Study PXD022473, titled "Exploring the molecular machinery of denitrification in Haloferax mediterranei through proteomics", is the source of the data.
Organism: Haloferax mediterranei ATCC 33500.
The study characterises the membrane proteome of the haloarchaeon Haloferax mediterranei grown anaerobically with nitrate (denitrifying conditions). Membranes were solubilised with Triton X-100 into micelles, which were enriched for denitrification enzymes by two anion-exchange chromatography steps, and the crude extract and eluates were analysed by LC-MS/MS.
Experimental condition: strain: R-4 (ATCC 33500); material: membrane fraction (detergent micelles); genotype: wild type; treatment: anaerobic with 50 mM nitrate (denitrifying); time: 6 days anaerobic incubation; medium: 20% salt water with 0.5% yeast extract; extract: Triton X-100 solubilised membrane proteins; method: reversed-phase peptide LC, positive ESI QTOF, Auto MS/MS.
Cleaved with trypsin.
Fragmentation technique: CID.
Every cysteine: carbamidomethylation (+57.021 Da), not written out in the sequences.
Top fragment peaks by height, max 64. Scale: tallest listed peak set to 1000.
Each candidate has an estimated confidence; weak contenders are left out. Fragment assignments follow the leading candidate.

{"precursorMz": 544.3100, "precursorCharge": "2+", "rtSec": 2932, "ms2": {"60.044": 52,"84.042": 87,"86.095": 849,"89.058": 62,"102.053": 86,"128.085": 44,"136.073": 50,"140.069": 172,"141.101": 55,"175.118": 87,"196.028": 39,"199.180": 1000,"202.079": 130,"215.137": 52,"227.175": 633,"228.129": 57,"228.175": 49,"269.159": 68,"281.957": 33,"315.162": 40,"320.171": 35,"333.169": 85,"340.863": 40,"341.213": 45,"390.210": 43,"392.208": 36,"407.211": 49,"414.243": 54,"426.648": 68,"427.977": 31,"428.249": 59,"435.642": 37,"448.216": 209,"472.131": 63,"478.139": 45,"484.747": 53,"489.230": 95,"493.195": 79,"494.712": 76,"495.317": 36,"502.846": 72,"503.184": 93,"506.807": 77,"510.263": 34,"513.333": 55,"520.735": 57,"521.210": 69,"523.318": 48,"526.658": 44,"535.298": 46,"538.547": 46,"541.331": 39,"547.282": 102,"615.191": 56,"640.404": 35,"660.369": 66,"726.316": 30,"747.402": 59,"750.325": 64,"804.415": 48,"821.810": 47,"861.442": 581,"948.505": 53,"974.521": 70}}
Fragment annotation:
y(1): 175.118
y(4): 448.216
y(5): 547.282
y(6): 660.369
y(7): 747.402
y(8): 804.415
y(9): 861.442
y(10): 974.521
b(2): 227.175
b(4): 341.213
b(5): 428.249
b(6): 541.331
b(7): 640.404
b(6)-H2O: 523.318
a(2): 199.180
prec-H2O^2: 535.298
immonium S: 60.044
immonium L/I: 86.095
Proposed peptides: {"LLGGSIVGTDR": "confident, 99%"}
Modified residues: none | Molecular formula: C46H82N14O16 | Theoretical neutral mass: 1086.6033 Da | Share of listed intensity explained: 59% | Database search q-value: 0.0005 | Species: Haloferax mediterranei | Measured neutral mass: 1086.605 Da | Stretches of unproven order: G8-D10